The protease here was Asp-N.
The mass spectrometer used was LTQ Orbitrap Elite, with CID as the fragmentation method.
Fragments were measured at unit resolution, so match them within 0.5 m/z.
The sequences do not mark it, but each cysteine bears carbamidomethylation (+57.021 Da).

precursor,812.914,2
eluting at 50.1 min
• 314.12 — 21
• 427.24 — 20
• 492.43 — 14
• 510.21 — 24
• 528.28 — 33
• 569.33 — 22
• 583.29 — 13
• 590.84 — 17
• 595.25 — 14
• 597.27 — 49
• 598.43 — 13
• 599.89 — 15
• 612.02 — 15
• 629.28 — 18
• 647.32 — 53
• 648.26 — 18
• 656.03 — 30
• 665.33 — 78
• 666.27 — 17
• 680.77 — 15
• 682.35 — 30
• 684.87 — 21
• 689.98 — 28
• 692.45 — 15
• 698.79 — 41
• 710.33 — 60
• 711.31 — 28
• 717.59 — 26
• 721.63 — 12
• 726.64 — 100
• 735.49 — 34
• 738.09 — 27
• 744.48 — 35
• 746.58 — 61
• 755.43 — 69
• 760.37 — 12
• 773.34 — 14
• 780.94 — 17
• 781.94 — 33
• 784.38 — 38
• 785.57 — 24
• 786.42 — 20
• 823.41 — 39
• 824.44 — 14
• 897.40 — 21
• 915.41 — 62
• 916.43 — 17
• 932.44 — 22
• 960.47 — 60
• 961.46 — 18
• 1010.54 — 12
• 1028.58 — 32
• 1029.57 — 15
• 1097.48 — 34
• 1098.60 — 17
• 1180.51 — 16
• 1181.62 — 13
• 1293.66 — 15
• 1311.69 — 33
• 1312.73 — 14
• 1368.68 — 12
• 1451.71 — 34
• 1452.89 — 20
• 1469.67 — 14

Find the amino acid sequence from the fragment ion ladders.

For precursor m/z 812.914 and charge 2+: neutral mass 1623.813 Da.

y series, C-terminal residue first, counted from water plus a proton (19.018):
y 314.12: +295.10 = an open gap
y 427.24: +113.12 = L/I
y 528.28: +101.04 = T
y 665.33: +137.05 = H
y 915.41: +250.08 = a gap that fits H + L/I, or S + Y (order open)
y 1028.58: +113.17 = L/I
Last y -> MH+ (whole peptide): 596.24 = an open gap

b series, N-terminal residue first, counted from a proton (1.007):
b 597.27: +596.26 = an open gap
b 710.33: +113.06 = L/I
b 823.41: +113.08 = L/I
b 960.47: +137.06 = H
b 1097.48: +137.01 = H
b 1311.69: +214.21 = a gap that fits D + V, or L/I + T (order open)
b 1368.68: +56.99 = G
b 1469.67: +100.99 = T
MH+ less water exceeds the last b ion by 137.14, corresponding to H

Putting the steps together: [596.26]LLHHTLGTH. This is not a full sequence. L stands for leucine or isoleucine, which have the same mass.

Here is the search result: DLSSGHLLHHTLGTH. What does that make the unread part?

596.26 = DLSSGH (calculated 596.255)
Peptide mass: 1623.812 Da (calculated).

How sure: 99%
What each peak is:
314.12 → y3
427.24 → y4
528.28 → y5
665.33 → y6
915.41 → y8
1028.58 → y9
583.29 → y10++
612.02 → y11++
698.79 → y13++
755.43 → y14++
597.27 → b6
710.33 → b7
823.41 → b8
960.47 → b9
1097.48 → b10
599.89 → b11++
1311.69 → b12
1368.68 → b13
684.87 → b13++
1469.67 → b14
735.49 → b14++
510.21 → y5-H2O
1010.54 → y9-H2O
689.98 → y13-H2O++
1180.51 → b11-H2O
1293.66 → b12-H2O
1451.71 → b14-H2O
569.33 → a6
682.35 → a7
932.44 → a9
647.32 → y6-H2O or b12-H2O++
598.43 → b6 isotope
666.27 → y6 isotope
711.31 → b7 isotope
824.44 → b8 isotope
916.43 → y8 isotope
961.46 → b9 isotope
1029.57 → y9 isotope
1098.60 → b10 isotope
1181.62 → b11-H2O isotope
1312.73 → b12 isotope
1452.89 → b14-H2O isotope